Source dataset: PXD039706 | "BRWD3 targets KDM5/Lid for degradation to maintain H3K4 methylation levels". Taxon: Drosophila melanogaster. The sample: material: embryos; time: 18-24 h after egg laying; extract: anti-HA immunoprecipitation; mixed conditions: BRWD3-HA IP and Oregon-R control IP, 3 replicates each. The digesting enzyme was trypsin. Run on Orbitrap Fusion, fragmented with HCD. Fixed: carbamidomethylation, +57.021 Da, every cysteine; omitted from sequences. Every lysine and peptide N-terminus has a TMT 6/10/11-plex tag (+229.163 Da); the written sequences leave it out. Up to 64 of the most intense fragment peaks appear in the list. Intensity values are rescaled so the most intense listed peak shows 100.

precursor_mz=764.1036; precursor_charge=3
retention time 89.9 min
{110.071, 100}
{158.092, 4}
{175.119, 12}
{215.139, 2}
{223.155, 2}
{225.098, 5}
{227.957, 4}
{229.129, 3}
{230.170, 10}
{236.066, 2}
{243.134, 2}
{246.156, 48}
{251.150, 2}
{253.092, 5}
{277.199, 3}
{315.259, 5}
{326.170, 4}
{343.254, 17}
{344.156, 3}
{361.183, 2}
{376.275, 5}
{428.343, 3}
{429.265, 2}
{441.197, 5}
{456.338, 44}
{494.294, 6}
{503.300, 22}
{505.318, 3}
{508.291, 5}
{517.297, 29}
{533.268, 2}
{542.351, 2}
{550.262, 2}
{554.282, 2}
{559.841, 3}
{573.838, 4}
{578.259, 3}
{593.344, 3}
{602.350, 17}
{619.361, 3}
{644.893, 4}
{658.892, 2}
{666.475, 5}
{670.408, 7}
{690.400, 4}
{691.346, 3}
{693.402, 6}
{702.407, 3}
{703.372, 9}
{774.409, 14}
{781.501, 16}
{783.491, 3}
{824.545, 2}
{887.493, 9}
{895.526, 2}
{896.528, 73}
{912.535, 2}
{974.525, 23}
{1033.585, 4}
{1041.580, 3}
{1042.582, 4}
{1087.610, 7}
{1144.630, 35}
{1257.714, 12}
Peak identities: 175.119 = y1 +R, 246.156 = y2 +A, 361.183 = y3 +D, 533.268 = y5 +TA, 703.372 = y7 +GL, 774.409 = y8 +A, 887.493 = y9 +I, 974.525 = y10 +S, 1087.610 = y11 +I, 1144.630 = y12 +G, 1257.714 = y13 +L, 343.254 = b1 +I, 456.338 = b2 +I, 666.475 = b4 +PI, 781.501 = b5 +D, 896.528 = b6 +D, 1033.585 = b7 +H, 517.297 = b7++, 573.838 = b8++ +L, 602.350 = b9++ +G, 658.892 = b10++ +I, 702.407 = b11++ +S, 158.092 = y1-NH3, 229.129 = y2-NH3, 344.156 = y3-NH3, 508.291 = b7-H2O++, 593.344 = b9-H2O++, 693.402 = b11-H2O++, 315.259 = a1, 428.343 = a2, 215.139 = int(LT), 223.155 = int(HL-CO), 225.098 = int(DH-CO), 251.150 = int(HL), 253.092 = int(DH), 326.170 = int(PID), 441.197 = int(PIDD), 578.259 = int(PIDDH), 110.071 = imm H, 230.170 = whole tag
Possible sequences: {"IIPIDDHLGISIAGLTADAR": "near certain, 99%"}
Modifications: only the fixed ones
Elemental formula: C99[13C]4H173N26[15N]O31
Precursor error: -0.2 ppm
Cleavages seen: 16 of 19
Protein: Proteasome subunit alpha type-1 (Prosalpha6, P12881)
Position in protein: 63-82
Organism: Drosophila melanogaster
Residues whose order the peaks leave open: P3-I4, G14-L15, T16-A17